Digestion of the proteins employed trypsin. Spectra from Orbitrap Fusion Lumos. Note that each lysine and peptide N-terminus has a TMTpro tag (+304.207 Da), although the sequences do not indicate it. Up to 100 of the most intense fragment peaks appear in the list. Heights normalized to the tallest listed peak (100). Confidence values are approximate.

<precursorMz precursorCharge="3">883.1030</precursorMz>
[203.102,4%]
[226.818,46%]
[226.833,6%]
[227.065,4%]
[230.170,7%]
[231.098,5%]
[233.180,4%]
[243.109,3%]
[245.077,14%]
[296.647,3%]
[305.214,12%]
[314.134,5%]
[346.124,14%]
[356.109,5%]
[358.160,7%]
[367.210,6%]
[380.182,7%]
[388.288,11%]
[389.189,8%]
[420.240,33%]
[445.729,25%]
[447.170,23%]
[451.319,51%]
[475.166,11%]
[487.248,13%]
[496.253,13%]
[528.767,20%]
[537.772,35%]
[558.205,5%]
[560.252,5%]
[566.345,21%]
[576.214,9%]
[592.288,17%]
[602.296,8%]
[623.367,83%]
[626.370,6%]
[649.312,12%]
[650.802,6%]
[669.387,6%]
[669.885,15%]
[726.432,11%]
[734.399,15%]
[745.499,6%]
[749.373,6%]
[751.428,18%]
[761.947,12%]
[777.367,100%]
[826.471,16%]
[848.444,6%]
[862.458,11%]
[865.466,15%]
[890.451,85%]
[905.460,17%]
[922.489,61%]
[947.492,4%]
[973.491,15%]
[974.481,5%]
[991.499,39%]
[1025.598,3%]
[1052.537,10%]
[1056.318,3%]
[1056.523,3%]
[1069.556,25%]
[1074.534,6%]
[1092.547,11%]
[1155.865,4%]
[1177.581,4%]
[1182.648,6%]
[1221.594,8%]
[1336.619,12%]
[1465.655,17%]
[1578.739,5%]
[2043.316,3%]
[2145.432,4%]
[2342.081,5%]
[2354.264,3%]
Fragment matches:
451.319	y1 +K
566.345	y2 +D
623.367	y3 +G
751.428	y4 +Q
865.466	y5 +N
922.489	y6 +G
1069.556	y7 +F
1182.648	y8 +L
420.240	b1 +N[Deamidated]
592.288	b3 +GD
649.312	b4 +G
777.367	b5 +Q
890.451	b6 +I
991.499	b7 +T
1092.547	b8 +T
1221.594	b9 +E
1336.619	b10 +D
1465.655	b11 +E
1578.739	b12 +L
734.399	y4-17
367.210	y4-18^2+
848.444	y5-17
905.460	y6-17
1052.537	y7-17
973.491	b7-18
974.481	b7-17
1074.534	b8-18
749.373	a5
862.458	a6
203.102	int TT
227.065	int ED-18
231.098	int TE
243.109	int NQ
245.077	int ED
346.124	int TED
358.160	int DEL
447.170	int TTED
475.166	int TEDE
305.214	tag ion
Interpretation: N[Deamidated]GDGQITTEDELFGNQGDK, probability 99%
Share of listed intensity explained: 70%
From protein: EF-hand domain-containing protein (Bd2723, Q6MJP7)
Order not shown by the fragments: G2-D3